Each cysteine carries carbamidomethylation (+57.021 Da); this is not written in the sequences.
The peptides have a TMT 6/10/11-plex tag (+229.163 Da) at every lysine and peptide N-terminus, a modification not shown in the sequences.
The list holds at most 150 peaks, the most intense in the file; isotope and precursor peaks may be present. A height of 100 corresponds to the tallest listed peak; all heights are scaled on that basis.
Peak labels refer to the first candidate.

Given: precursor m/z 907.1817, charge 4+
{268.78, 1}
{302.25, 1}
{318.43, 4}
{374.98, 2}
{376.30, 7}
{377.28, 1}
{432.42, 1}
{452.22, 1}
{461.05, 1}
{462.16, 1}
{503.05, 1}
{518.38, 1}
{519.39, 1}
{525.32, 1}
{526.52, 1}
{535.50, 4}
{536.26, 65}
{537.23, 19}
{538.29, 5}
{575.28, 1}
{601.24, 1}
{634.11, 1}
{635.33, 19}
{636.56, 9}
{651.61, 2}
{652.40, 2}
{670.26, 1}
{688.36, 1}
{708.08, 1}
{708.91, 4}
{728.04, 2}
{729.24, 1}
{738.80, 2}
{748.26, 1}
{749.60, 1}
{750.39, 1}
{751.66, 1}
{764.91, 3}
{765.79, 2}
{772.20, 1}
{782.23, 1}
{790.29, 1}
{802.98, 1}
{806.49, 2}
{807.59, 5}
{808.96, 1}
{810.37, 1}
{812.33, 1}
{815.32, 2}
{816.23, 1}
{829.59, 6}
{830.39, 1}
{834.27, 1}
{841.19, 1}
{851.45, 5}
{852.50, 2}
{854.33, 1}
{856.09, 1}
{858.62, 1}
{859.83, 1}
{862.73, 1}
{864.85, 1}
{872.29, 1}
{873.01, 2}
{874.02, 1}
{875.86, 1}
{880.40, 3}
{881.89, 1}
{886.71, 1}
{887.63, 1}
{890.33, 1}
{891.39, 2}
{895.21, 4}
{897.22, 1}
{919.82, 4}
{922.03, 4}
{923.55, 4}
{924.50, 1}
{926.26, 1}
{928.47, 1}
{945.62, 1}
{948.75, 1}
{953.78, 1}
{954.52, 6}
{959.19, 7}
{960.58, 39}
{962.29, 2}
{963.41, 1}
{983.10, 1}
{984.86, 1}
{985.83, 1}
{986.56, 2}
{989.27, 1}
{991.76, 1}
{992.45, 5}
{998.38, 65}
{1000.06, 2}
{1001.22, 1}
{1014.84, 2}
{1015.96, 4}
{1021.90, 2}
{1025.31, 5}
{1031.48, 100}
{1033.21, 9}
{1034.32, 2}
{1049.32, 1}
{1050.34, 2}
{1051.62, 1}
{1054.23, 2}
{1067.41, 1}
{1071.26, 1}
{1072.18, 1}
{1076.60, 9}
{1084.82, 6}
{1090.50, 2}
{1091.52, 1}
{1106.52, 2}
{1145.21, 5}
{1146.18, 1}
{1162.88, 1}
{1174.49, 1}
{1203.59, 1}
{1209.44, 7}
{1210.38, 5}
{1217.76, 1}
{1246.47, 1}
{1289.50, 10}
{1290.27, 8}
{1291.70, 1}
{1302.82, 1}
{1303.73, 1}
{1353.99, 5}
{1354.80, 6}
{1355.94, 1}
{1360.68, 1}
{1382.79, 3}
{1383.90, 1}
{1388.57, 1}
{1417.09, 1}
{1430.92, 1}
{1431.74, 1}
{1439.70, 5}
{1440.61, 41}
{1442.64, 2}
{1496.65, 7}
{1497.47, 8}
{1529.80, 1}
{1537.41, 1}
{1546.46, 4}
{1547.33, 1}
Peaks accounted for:
376.30  y1
377.28  y1 iso1
536.26  y2
537.23  y2 iso1
635.33  y3
851.45  b5
852.50  b5 iso1
880.40  a6
923.55  b15(2+)
959.19  b16(2+)
1031.48  y7-H2O
1289.50  b21(2+)
1439.70  b24(2+)
Rank 1: DQQSYGPPAEIIEMGAFSHECEGDLVCK - firm
Modified residues: only the fixed ones
Chemical formula: C150[13C]8H243N37[15N]2O52S3
Calculated mass: 3624.6941 Da
Precursor error: +1.0 ppm
Share of listed intensity explained: 37%
Source protein: H/ACA ribonucleoprotein complex subunit (PAPYR_1175, A0ABQ8USB6)
Location: 33-60
Protein's organism: Paratrimastix pyriformis
Precursor neutral mass: 3624.698 Da

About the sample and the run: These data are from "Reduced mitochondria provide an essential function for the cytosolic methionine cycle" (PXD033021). The sample derives from Paratrimastix pyriformis. Cleaved with trypsin. Data were collected with CID fragmentation on Orbitrap Fusion. Fragment masses are of low resolution, good to about 0.5 m/z.